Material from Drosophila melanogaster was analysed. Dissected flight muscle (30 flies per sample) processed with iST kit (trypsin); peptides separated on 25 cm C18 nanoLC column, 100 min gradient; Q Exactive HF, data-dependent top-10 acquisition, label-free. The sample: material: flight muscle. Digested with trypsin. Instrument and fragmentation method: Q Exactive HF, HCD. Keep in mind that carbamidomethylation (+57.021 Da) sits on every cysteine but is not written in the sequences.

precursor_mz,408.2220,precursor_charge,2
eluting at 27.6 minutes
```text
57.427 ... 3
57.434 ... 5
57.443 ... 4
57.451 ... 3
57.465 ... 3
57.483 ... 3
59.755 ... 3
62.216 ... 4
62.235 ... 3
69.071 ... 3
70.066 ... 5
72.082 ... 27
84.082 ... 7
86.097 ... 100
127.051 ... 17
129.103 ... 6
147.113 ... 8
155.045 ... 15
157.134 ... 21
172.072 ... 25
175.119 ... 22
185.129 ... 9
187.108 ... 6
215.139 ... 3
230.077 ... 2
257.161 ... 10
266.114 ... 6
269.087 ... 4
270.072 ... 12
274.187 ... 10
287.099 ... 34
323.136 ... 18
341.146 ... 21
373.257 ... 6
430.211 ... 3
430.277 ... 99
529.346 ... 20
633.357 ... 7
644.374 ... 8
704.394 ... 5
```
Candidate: GNDVGVVR 99%
Molecular formula: C33H58N12O12; Theoretical neutral mass: 814.4297 Da; Mass error: -0.3 ppm; Cleavages seen: 6 of 7; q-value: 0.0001; Organism: Drosophila melanogaster; Neutral mass: 814.429 Da
Marked peaks: 175.119 y1 +R; 274.187 y2 +V; 373.257 y3 +V; 430.277 y4 +G; 529.346 y5 +V; 644.374 y6 +D; 172.072 b2 +GN; 287.099 b3 +D; 257.161 y2-17; 155.045 b2-17; 269.087 b3-18; 270.072 b3-17; 230.077 ND internal; 72.082 imm(V)